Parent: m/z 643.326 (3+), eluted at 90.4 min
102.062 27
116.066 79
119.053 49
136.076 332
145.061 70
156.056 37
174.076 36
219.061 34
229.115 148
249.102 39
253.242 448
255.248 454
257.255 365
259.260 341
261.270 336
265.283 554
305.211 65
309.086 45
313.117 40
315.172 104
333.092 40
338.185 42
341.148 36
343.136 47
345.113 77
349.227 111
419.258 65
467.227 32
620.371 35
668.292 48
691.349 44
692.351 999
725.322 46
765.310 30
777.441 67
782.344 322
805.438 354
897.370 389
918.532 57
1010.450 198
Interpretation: [TMTpro]-NTGDIIIDGGNSEYR - 0.99
PTMs: a TMTpro tag on the N-terminus
Chemical formula: C75[13C]7H131N21[15N]2O30
Theoretical neutral mass: 1926.9608 Da
Precursor neutral mass: 1926.956 Da
Termini: one end was not made by the enzyme
Identified fragments: 136.076 -> immonium Y; 338.185 -> y2; 419.258 -> b1; 467.227 -> y3; 668.292 -> y5; 692.351 -> b4; 725.322 -> y6; 765.310 -> y7-NH3; 777.441 -> a5; 782.344 -> y7; 805.438 -> b5; 897.370 -> y8; 918.532 -> b6; 1010.450 -> y9

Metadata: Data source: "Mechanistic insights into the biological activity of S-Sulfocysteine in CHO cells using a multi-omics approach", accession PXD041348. Organism(s): Cricetulus griseus. The protease here was trypsin. The mass spectrometer used for acquisition was timsTOF Pro.